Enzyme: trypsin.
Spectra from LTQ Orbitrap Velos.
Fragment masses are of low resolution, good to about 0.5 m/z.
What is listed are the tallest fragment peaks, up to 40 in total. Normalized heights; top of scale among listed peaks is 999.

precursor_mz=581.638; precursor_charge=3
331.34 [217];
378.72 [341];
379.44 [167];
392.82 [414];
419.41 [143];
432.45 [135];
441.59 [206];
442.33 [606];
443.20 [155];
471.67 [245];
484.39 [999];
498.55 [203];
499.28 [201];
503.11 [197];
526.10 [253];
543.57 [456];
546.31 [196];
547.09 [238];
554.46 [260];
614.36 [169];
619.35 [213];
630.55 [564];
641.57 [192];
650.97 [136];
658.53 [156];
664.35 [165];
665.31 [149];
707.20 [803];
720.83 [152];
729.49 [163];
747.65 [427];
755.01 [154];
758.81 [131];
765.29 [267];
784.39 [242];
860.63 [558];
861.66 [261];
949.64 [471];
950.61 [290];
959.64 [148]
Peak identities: 419.41 -> y3; 747.65 -> y6; 860.63 -> y7; 959.64 -> y8; 630.55 -> y10^2; 543.57 -> y13^3; 484.39 -> b4; 784.39 -> b6; 392.82 -> b6^2; 442.33 -> b7^2; 729.49 -> y6-H2O; 619.35 -> y5 or a5; 861.66 -> y7 isotope
Best candidate: DRPDYHVIQTVMLR
Estimated probability: 90%
Modifications: none
Calculated monoisotopic mass: 1741.8934 Da
Matched intensity: 45%
Bonds covered: 6 of 13
Measured neutral mass: 1741.892 Da
Order not shown by the fragments: R2-D4, Y5-H6, Q9-V11, M12-R14